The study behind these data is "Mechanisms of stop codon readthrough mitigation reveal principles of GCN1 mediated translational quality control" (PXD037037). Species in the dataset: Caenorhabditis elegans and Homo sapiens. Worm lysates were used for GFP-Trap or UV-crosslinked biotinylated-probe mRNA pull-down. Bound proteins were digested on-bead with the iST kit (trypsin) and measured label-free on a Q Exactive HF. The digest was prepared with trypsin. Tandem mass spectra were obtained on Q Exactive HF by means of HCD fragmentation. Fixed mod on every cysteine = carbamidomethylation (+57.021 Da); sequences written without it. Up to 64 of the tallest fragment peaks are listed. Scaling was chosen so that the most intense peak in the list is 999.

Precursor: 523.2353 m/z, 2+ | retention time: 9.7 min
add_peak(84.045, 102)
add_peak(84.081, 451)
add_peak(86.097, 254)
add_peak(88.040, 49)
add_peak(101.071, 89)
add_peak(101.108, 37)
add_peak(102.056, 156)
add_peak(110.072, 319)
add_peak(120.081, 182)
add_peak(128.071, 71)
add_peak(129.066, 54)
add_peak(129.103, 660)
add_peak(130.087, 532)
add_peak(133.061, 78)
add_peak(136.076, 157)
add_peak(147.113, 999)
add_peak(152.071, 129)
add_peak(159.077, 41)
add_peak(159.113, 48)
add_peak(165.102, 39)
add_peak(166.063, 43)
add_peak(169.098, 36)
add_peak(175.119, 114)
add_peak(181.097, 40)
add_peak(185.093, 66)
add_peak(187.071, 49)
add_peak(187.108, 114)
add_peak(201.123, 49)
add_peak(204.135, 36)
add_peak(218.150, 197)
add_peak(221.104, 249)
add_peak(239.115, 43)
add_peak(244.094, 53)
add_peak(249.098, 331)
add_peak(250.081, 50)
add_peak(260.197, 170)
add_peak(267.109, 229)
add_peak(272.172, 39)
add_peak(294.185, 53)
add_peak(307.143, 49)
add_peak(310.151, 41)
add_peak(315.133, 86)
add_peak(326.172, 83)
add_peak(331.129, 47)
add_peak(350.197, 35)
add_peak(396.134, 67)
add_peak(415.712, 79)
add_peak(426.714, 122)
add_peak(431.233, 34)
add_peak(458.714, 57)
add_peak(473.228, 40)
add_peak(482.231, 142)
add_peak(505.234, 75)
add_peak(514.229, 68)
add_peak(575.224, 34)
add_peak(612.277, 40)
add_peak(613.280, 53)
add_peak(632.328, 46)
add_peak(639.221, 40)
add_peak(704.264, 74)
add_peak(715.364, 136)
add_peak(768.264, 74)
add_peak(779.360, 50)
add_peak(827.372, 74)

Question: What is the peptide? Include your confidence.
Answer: EHM(+15.99)ENELK
ID confidence: confident

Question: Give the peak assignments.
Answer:
147.113 y1
260.197 y2
632.328 y5
779.360 y6
458.714 y7^2+
267.109 b2
129.103 y1-H2O
130.087 y1-NH3
715.364 y6-CH4SO
426.714 y7-CH4SO^2+
249.098 b2-H2O
396.134 b3-H2O
639.221 b5-H2O
768.264 b6-H2O
102.056 a1
239.115 a2
514.229 precursor-H2O^2+
244.094 int EN
84.045 immonium E-H2O
84.081 immonium K-NH3
86.097 immonium L/I
101.108 immonium K
110.072 immonium H